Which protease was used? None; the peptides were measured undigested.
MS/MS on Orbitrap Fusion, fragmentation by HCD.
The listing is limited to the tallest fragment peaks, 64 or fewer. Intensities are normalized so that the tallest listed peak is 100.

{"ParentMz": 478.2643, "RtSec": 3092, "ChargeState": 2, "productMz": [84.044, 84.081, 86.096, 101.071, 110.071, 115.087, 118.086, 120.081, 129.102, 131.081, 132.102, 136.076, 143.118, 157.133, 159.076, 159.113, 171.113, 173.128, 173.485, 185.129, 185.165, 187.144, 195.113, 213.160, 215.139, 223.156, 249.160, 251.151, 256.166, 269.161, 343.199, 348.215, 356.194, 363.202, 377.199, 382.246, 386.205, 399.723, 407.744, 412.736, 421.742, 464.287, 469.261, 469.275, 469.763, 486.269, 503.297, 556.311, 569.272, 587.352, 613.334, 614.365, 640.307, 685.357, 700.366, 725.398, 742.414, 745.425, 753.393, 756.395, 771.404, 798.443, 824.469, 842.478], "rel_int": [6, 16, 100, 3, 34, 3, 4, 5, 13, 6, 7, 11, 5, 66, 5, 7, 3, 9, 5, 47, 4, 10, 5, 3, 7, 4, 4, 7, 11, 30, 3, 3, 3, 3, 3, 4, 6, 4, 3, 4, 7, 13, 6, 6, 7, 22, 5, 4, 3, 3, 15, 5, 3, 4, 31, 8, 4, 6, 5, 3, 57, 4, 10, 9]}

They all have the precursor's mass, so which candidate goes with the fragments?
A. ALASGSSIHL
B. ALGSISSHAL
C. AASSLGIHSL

A = ALASGSSIHL. How many b and y ions match? 12 for A, 6 for B and 3 for C.

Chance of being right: 99%
Annotated peaks:
* 132.102 = y1
* 269.161 = y2
* 382.246 = y3
* 469.275 = y4
* 556.311 = y5
* 613.334 = y6
* 700.366 = y7
* 771.404 = y8
* 386.205 = y8++
* 185.129 = b2
* 256.166 = b3
* 343.199 = b4
* 251.151 = y2-H2O
* 753.393 = y8-H2O
* 377.199 = y8-H2O++
* 157.133 = a2
* 469.261 = precursor-H2O++
* 131.081 = AS-CO internal
* 159.076 = AS internal
* 86.096 = imm L/I
* 110.071 = imm H
* 469.763 = precursor-H2O++ 13C